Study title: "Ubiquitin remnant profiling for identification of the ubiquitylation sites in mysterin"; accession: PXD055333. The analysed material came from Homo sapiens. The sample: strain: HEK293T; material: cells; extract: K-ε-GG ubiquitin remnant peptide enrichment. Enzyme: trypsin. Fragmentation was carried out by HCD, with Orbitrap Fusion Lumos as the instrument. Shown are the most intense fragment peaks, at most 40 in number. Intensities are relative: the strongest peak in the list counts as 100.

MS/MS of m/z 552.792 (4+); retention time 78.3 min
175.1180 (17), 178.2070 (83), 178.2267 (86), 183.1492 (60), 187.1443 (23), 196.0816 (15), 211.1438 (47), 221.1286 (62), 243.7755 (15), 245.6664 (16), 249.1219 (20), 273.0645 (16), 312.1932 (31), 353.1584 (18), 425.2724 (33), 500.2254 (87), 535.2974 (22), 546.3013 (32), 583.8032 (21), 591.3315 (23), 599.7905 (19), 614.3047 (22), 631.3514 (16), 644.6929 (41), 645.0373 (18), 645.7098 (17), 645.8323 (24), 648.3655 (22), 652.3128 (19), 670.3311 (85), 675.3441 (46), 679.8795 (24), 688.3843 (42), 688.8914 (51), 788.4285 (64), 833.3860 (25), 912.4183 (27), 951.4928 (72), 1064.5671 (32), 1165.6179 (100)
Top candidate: HSQFIGYPITLYLEK[+114.0429]ER, 50% / HSQFLGYPITLYLEK[+114.0429]ER, 50%
Observed mass: 2207.139 Da
What each peak is (first sequence):
- 175.1180: y1
- 546.3013: y3
- 675.3441: y4
- 788.4285: y5
- 951.4928: y6
- 1064.5671: y7
- 1165.6179: y8
- 688.3843: y10 2+
- 353.1584: b3
- 500.2254: b4
- 670.3311: b6
- 833.3860: b7
- 631.3514: y9-NH3 2+
- 679.8795: y10-NH3 2+
- 652.3128: b6-H2O
- 183.1492: int PI-CO
- 211.1438: int PI
- 312.1932: int PIT
- 688.8914: y10 2+ iso1